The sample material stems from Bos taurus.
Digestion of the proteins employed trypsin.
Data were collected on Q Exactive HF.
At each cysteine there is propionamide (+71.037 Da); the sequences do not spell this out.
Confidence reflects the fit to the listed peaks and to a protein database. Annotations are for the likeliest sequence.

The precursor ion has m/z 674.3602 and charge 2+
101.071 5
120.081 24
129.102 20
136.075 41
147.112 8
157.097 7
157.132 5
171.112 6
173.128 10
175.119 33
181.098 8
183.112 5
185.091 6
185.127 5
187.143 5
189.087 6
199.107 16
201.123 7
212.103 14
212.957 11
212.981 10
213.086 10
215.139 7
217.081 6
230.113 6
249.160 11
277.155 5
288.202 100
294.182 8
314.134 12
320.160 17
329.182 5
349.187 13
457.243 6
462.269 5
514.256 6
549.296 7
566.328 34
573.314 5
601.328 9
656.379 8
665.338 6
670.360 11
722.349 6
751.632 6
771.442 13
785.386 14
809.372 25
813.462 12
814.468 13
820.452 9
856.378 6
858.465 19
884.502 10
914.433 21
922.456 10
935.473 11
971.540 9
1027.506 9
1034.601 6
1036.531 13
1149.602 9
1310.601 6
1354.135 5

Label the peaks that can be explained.
171.112 is a(2); 175.119 is y(1); 181.098 is b(2)-H2O; 199.107 is b(2); 294.182 is b(3)-H2O; 349.187 is y(3); 462.269 is y(4); 549.296 is y(5); 820.452 is y(8); 935.473 is y(9); 1036.531 is y(10); 1149.602 is y(11)

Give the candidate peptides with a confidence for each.
1) PTITDASLSLSSR (0.99)

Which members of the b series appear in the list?
b2.